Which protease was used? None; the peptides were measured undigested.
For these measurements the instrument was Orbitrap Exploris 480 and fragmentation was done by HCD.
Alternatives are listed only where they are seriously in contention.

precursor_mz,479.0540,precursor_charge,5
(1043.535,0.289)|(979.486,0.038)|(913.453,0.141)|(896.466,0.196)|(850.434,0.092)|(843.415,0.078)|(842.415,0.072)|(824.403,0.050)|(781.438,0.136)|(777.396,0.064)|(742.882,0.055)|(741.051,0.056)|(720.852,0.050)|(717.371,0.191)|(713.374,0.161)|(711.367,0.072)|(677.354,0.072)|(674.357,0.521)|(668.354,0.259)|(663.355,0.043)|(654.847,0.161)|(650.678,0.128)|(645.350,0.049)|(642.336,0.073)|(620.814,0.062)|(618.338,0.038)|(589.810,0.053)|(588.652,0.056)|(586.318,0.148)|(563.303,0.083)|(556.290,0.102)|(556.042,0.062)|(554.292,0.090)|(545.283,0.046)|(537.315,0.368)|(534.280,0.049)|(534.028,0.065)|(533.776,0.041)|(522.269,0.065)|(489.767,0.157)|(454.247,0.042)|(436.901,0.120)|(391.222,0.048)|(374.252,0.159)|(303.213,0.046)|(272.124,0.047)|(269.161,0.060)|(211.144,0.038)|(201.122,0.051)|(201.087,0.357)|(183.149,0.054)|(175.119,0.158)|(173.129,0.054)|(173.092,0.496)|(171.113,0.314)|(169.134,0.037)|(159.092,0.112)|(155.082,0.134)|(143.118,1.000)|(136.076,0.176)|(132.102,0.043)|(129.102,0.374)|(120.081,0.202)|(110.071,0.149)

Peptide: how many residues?
It contains 20 residues.

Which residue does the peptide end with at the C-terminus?
Arginine, R.

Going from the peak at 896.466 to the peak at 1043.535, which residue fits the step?
The peaks are 147.069 apart, matching phenylalanine (F) with residue mass 147.068.

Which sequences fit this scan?
AVAEAWARLDHKFDLMYAKR
Match confidence: 99%

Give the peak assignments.
110.071 imm H, 120.081 imm F, 136.076 imm Y, 143.118 a(2), 159.092 imm W, 171.113 b(2), 173.092 internal AE-CO, 175.119 y(1), 201.087 internal AE, 269.161 y(4)++, 272.124 internal AEA, 303.213 y(2), 374.252 y(3), 391.222 y(6)++, 436.901 y(10)+++, 522.269 y(8)++, 537.315 y(4), 586.318 y(9)++, 588.652 y(14)+++, 650.678 y(15)+++, 654.847 y(10)++, 668.354 y(5), 674.357 y(16)+++, 717.371 y(17)+++, 741.051 y(18)+++, 781.438 y(6), 896.466 y(7), 1043.535 y(8)

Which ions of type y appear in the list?
y1, y2, y3, y4, y5, y6, y7, y8, y9, y10, y14, y15, y16, y17 and y18.

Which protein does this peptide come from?
Tubulin alpha-1C chain (TUBA1C, Q9BQE3, Homo sapiens), residues 383 to 402.